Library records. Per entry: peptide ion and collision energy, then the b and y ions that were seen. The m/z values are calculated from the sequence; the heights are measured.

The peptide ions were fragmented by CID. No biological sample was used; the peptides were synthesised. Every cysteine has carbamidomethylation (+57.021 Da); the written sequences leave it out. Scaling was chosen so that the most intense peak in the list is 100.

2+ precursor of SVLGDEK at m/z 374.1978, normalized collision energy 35
(187.108 32) <b_2>|(276.155 4) <y_2>|(281.148 3) <y_5(2+)>|(300.192 8) <b_3>|(448.204 14) <y_4>|(472.240 4) <b_5>|(561.288 100) <y_5>

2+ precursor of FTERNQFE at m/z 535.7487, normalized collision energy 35
(249.123 17) <b_2>|(267.637 1) <b_4(2+)>|(295.129 59) <y_2>|(324.659 2) <b_5(2+)>|(378.166 4) <b_3>|(388.688 13) <b_6(2+)>|(411.691 1) <y_6(2+)>|(423.187 9) <y_3>|(462.222 100) <b_7(2+)>|(648.310 10) <b_5>
(693.331 12) <y_5>|(776.369 80) <b_6>|(822.374 43) <y_6>|(923.437 66) <b_7>

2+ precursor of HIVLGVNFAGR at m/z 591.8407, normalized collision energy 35
(251.150 30) <b_2>|(332.182 20) <y_6(2+)>|(350.219 12) <b_3>|(450.246 2) <y_4>|(463.303 12) <b_4>|(520.324 4) <b_5>|(523.311 1) <y_10(2+)>|(564.289 8) <y_5>|(619.393 3) <b_6>|(663.357 5) <y_6>
(720.379 29) <y_7>|(733.436 1) <b_7>|(833.463 34) <y_8>|(932.531 100) <y_9>|(951.541 1) <b_9>|(1008.562 1) <b_10>|(1045.615 10) <y_10>

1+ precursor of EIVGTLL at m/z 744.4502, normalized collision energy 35
(243.134 2) <b_2>|(245.186 2) <y_2>|(342.202 3) <b_3>|(399.224 3) <b_4>|(403.255 8) <y_4>|(500.271 26) <b_5>|(502.324 47) <y_5>|(613.356 100) <b_6>|(615.408 1) <y_6>

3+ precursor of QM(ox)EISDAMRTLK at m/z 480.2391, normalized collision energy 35
(147.113 2) <y_1>|(259.176 15) <y_4(2+)>|(260.197 2) <y_2>|(324.697 3) <y_5(2+)>|(360.215 52) <y_6(2+)>|(405.144 3) <b_3>|(417.729 8) <y_7(2+)>|(461.245 100) <y_8(2+)>|(518.228 30) <b_4>|(582.308 47) <y_10(2+)>
(646.802 8) <b_11(2+)>|(648.386 3) <y_5>|(655.826 2) <y_11(2+)>|(720.287 3) <b_6>|(834.450 8) <y_7>

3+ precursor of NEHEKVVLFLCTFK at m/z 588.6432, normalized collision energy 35
(244.093 6) <b_2>|(278.133 1) <y_4(2+)>|(294.181 3) <y_2>|(319.648 1) <b_5(2+)>|(334.675 3) <y_5(2+)>|(369.182 10) <b_6(2+)>|(381.152 5) <b_3>|(395.229 8) <y_3>|(408.210 14) <y_6(2+)>|(418.717 41) <b_7(2+)>
(464.752 9) <y_7(2+)>|(475.259 62) <b_8(2+)>|(510.194 8) <b_4>|(514.286 7) <y_8(2+)>|(548.793 25) <b_9(2+)>|(555.260 43) <y_4>|(563.820 4) <y_9(2+)>|(605.335 14) <b_10(2+)>|(627.868 3) <y_10(2+)>|(638.289 13) <b_5>
(668.344 59) <y_5>|(685.350 3) <b_11(2+)>|(692.389 10) <y_11(2+)>|(735.874 8) <b_12(2+)>|(737.358 28) <b_6>|(760.918 53) <y_12(2+)>|(809.408 7) <b_13(2+)>|(815.412 100) <y_6>|(825.440 2) <y_13(2+)>|(836.426 18) <b_7>
(928.496 55) <y_7>|(949.510 9) <b_8>|(1027.564 8) <y_8>|(1126.633 1) <y_9>

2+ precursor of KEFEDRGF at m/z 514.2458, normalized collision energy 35
(223.108 4) <y_2>|(258.145 6) <b_2>|(312.143 3) <y_5(2+)>|(379.209 26) <y_3>|(385.677 2) <y_6(2+)>|(403.196 9) <b_6(2+)>|(405.213 7) <b_3>|(431.706 9) <b_7(2+)>|(450.198 3) <y_7(2+)>|(494.236 25) <y_4>
(534.256 5) <b_4>|(623.278 21) <y_5>|(649.283 9) <b_5>|(770.347 100) <y_6>|(899.389 89) <y_7>

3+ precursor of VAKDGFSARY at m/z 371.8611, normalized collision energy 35
(171.113 5) <b_2>|(182.081 5) <y_1>|(248.629 10) <y_4(2+)>|(309.666 9) <b_6(2+)>|(322.164 2) <y_5(2+)>|(338.182 3) <y_2>|(353.182 3) <b_7(2+)>|(409.219 10) <y_3>|(466.751 3) <b_9(2+)>|(472.235 44) <y_8(2+)>
(496.251 44) <y_4>|(507.754 100) <y_9(2+)>|(618.325 3) <b_6>|(815.368 1) <y_7>

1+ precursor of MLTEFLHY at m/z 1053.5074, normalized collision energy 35
(319.140 12) <y_2>|(432.224 7) <y_3>|(475.222 2) <b_4>|(579.293 7) <y_4>|(622.291 7) <b_5>|(708.335 3) <y_5>|(735.375 9) <b_6>|(809.383 10) <y_6>|(872.433 100) <b_7>|(922.467 3) <y_7>